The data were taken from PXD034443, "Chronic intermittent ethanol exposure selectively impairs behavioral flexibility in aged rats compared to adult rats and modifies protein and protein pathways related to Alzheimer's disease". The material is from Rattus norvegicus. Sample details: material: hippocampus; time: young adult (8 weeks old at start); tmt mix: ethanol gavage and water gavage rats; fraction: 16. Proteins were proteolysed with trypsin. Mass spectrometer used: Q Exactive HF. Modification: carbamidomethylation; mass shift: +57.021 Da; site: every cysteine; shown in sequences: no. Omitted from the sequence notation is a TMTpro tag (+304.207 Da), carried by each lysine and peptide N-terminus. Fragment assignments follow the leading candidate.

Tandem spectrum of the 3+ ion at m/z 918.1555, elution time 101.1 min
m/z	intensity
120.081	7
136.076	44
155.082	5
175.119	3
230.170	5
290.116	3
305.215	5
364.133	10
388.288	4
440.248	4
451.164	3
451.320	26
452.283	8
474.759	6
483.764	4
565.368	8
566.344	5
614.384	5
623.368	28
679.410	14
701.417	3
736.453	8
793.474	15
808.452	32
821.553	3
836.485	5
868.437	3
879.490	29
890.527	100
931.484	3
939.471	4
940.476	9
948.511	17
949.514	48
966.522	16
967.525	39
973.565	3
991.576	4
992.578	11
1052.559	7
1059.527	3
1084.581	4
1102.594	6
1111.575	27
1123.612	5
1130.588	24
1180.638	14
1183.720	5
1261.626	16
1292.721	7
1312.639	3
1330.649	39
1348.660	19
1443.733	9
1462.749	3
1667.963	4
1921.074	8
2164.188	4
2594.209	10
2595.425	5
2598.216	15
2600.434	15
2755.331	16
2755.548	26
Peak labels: 451.320 y_1 +K, 566.344 y_2 +D, 623.368 y_3 +G, 736.453 y_4 +L, 793.474 y_5 +G, 890.527 y_6 +P, 991.576 y_7 +T, 1292.721 y_10 +LGM, 452.283 b_1 +F, 565.368 b_2 +I, 679.410 b_3 +N, 808.452 b_4 +E, 879.490 b_5 +A, 966.522 b_6 +S, 973.565 y_7-H2O, 948.511 b_6-H2O, 1111.575 b_7-H2O, 155.082 internal PG, 290.116 internal GMT, 120.081 imm F, 136.076 imm Y, 305.215 whole tag
Proposed sequence: FINEASYMSILGMTPGLGDK
Assignment confidence: near certain
Modified residues: only the fixed ones | Matched intensity: 49% | Cleavages seen: 14 of 19 | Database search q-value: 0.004 | From protein: Glutamate dehydrogenase 1, mitochondrial (Glud1, P10860) | Specificity: one end was not made by the enzyme | Residues the ladder does not order: Y7-I10, L11-M13